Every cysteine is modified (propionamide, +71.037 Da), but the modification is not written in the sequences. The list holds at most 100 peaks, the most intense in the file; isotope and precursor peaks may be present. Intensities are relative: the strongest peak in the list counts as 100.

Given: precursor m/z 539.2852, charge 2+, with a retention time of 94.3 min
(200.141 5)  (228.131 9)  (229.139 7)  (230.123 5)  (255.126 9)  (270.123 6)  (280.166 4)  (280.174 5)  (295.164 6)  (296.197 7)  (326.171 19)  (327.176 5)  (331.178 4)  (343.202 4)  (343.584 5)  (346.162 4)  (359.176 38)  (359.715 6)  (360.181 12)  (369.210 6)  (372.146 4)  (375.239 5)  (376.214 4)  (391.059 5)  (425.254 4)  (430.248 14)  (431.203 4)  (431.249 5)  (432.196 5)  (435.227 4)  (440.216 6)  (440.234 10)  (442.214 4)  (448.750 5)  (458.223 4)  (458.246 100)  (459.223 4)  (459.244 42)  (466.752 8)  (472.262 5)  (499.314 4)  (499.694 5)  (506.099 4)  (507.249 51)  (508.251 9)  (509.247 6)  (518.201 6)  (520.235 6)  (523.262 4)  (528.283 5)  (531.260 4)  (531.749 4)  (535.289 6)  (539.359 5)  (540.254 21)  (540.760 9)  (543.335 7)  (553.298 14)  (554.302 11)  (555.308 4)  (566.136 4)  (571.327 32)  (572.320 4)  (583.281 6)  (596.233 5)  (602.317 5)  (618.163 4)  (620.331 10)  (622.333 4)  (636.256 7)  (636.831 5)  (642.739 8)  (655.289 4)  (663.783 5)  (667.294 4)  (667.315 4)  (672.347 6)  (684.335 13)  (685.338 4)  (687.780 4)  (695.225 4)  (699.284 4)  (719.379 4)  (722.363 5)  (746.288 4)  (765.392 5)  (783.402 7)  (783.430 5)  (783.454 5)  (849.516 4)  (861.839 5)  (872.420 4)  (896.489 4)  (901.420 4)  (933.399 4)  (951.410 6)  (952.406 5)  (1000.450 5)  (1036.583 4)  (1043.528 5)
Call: NIMVIPDLY, probability 99%
Modified residues: none
Mass error: -1.6 ppm
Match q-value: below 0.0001
Organism: Homo sapiens
Residues whose order the peaks leave open: N1-I2, P6-D7
What each peak is:
mz,ion
458.246,b4
507.249,y4
359.176,b3
571.327,b5
326.171,internal IPD
430.248,a4
360.181,b3 isotope
620.331,y5
440.234,b4-H2O
508.251,y4 isotope
228.131,b2
543.335,a5
783.402,b7
295.164,y2
431.249,a4 isotope
327.176,internal IPD isotope
765.392,b7-H2O
602.317,y5-H2O
200.141,a2
331.178,a3
896.489,b8

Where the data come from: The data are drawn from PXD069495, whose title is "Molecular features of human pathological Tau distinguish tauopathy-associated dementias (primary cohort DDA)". This one is from Homo sapiens. The protease here was trypsin. Note that the instrument was timsTOF Pro.